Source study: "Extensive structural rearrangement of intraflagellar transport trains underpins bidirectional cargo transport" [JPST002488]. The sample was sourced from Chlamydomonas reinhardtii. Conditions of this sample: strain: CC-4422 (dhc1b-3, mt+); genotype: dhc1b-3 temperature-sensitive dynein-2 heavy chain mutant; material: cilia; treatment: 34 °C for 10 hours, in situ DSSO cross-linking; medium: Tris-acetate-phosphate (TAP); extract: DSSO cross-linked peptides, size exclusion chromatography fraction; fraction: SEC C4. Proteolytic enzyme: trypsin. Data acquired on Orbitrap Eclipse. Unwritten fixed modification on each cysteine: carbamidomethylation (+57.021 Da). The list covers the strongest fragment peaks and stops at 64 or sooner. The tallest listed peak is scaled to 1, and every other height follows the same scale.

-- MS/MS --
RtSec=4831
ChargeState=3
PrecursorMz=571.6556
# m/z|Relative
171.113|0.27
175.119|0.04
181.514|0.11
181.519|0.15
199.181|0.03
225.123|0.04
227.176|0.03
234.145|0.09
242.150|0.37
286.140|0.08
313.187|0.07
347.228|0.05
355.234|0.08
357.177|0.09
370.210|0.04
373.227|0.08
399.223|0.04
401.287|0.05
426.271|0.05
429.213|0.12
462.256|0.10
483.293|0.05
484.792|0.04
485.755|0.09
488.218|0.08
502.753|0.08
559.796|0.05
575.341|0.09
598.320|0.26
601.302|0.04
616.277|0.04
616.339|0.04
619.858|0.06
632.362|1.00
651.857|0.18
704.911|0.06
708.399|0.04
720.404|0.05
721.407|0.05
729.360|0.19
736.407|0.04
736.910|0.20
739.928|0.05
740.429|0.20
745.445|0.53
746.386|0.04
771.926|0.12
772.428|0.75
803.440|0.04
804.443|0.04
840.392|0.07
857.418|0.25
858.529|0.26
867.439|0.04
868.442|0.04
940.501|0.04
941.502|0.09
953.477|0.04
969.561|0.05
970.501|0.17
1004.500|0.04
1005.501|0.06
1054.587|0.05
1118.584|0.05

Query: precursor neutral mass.
1711.945 Da, from (m/z − 1.00728) × 3.

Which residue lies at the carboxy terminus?
R, arginine.

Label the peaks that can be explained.
- 175.12: y1 +R
- 401.29: y3 +LL
- 720.40: y6 +FGD
- 867.44: y7 +M(ox)
- 1004.50: y8 +H
- 502.75: y8^2
- 736.41: y13^2
- 771.93: y14^2 +A
- 171.11: b2 +AV
- 242.15: b3 +A
- 483.29: b6 +GLA
- 803.44: y7-CH4SO
- 940.50: y8-CH4SO
- 739.93: y14-CH4SO^2
- 868.44: y7 M+1

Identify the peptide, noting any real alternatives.
AVAGLALLHM(ox)FGDLLR [high]
Likely co-fragmented peptide: LQLQDMQLLGLDLSK (3+), giving y2 234.15, y3 347.23, b3 355.23, y4 462.26, y5 575.34, b5 598.32, y6 632.36, b6 729.36, y7 745.45, b7 857.42, y8 858.53, b8 970.50